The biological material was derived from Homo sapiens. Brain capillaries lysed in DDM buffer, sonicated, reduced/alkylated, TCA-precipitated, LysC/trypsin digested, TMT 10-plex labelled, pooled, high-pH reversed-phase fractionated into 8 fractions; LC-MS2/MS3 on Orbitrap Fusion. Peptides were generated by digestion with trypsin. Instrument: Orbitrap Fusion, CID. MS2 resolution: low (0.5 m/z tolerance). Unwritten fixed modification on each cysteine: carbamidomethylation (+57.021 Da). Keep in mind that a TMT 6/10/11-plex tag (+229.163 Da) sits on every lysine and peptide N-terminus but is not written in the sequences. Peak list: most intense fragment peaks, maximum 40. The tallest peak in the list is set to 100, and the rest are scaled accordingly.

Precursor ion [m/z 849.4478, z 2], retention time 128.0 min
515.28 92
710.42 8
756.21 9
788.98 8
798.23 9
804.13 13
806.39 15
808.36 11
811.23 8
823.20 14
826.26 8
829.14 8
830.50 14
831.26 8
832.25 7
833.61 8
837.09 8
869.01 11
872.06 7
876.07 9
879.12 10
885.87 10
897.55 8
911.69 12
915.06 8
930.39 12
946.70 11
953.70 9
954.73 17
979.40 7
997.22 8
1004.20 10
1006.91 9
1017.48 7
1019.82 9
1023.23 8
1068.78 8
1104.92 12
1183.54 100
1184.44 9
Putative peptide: AVFYTWADPVGSR [strong]
Chemical formula: C77[13C]4H117N18[15N]O21
Calculated monoisotopic mass: 1696.8776 Da
Precursor mass error: +2.0 ppm
Cleavages seen: 4 of 12
Protein match: Intermembrane lipid transfer protein VPS13A (VPS13A, Q96RL7)
Neutral mass: 1696.881 Da
Residues whose order the peaks leave open: A1-Y4, W6-A7, P9-R13
Matched peaks:
* 515.28 = y5
* 710.42 = b4
* 811.23 = b5
* 979.40 = b6-H2O
* 1068.78 = b7
* 1183.54 = b8
* 1184.44 = b8 isotope